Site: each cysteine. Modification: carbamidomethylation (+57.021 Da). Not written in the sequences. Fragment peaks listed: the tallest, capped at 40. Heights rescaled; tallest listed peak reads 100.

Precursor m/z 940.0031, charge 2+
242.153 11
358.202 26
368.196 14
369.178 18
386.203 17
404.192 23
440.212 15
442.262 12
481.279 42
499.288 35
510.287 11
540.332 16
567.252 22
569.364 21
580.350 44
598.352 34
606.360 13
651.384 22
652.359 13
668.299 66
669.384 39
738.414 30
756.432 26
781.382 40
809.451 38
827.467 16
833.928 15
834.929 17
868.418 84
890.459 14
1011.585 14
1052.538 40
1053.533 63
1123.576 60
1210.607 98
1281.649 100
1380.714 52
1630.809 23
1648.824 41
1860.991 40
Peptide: VLQGTVASALASITYDNR [very strong]
Mods: none | Elemental formula: C81H135N23O28 | Calculated mass: 1877.9847 Da | Error: +3.7 ppm | Backbone bonds with an ion: 12 of 17 | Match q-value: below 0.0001
Peaks accounted for: 404.192: y3 | 567.252: y4 | 668.299: y5 | 781.382: y6 | 868.418: y7 | 1052.538: y9 | 1123.576: y10 | 1210.607: y11 | 1281.649: y12 | 1380.714: y13 | 833.928: y16++ | 890.459: y17++ | 499.288: b5 | 598.352: b6 | 669.384: b7 | 756.432: b8 | 827.467: b9 | 1011.585: b11 | 1648.824: y16-H2O | 481.279: b5-H2O | 580.350: b6-H2O | 651.384: b7-H2O | 652.359: b7-NH3 | 738.414: b8-H2O | 809.451: b9-H2O | 386.203: QGTV internal

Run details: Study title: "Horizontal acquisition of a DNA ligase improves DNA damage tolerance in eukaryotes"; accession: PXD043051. Sample from Adineta vaga. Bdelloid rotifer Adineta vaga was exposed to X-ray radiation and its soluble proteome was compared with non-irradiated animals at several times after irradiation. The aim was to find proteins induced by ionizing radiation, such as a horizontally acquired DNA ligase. The sample: material: whole animal soluble protein extract. Proteins were cut into peptides with trypsin. Instrument of acquisition: timsTOF Pro.